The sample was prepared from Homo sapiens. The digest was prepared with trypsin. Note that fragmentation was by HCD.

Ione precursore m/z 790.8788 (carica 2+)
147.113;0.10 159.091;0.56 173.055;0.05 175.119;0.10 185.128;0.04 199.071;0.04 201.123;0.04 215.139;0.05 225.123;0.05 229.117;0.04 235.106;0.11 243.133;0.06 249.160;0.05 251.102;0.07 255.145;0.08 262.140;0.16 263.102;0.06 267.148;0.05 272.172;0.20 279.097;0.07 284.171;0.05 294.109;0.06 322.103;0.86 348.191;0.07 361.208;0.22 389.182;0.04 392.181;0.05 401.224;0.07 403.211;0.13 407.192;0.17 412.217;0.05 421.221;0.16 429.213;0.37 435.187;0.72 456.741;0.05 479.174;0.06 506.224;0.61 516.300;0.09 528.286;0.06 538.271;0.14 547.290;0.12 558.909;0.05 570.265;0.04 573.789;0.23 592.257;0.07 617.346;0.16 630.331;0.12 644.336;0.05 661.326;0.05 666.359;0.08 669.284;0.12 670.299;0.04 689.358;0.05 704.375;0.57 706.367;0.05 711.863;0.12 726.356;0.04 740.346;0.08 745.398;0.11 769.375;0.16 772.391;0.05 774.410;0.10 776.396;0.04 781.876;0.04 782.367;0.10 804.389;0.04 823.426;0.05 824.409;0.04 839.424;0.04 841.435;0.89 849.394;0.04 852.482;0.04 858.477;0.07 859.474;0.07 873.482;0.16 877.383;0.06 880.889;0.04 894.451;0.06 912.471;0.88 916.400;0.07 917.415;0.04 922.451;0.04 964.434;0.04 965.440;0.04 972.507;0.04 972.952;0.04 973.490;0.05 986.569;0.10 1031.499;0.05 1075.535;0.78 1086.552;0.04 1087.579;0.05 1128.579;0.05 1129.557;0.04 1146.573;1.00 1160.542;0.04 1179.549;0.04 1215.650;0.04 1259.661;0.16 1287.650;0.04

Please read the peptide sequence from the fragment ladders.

The precursor, m/z 790.8788 with charge state 2+, has neutral mass 1579.743 Da.

The y series is read from the C-terminus and starts from water plus a proton (19.018):
y1 175.119: +156.101 = R
y2 272.172: +97.053 = P
y3 403.211: +131.039 = M
y4 516.300: +113.089 = L/I
y5 617.346: +101.046 = T
y6 704.375: +87.029 = S
y7 841.435: +137.060 = H
y8 912.471: +71.036 = A
y9 1075.535: +163.064 = Y
y10 1146.573: +71.038 = A
y11 1259.661: +113.088 = L/I
Subtract the last y ion from the whole peptide (MH+): 321.09 = residues left unassigned

b series from the N-terminal end, starting value H+ (1.007):
b(n) 322.103: +321.096 = residues left unassigned
b(n) 435.187: +113.084 = L/I
b(n) 506.224: +71.037 = A
b(n) 669.284: +163.060 = Y
b(n) 877.383: +208.099 = a gap consistent with A + H

Reading, N- to C-terminus: <321.096>LAYAHSTLMPR (unresolved stretches are given as masses). Read L as L or I.

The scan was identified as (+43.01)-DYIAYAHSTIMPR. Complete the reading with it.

321.096 = (+43.01)-DY (calculated 321.096)
Peptide mass: 1579.745 Da (calculated).

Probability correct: 99%
Fragment annotation: y10 at 1146.573, y7 at 841.435, y8 at 912.471, b2 at 322.103, y9 at 1075.535, b3 at 435.187, b4 at 506.224, y6 at 704.375, y10++ at 573.789, y2 at 272.172, a3 at 407.192, y11 at 1259.661, y7++ at 421.221, y5 at 617.346, y9++ at 538.271, y3 at 403.211, y12++ at 711.863, y11++ at 630.331, b5 at 669.284, int. AY at 235.106, y1 at 175.119, p-NH3++ at 782.367, y4 at 516.300, y2-NH3 at 255.145, int. YIA at 348.191, a2 at 294.109, b7 at 877.383, y8++ at 456.741, y7-H2O at 823.426, y7-H2O++ at 412.217, int. TI at 215.139, p-H2O++ at 781.876, b10-H2O at 1160.542, int. IA at 185.128, y7-NH3 at 824.409, a7 at 849.394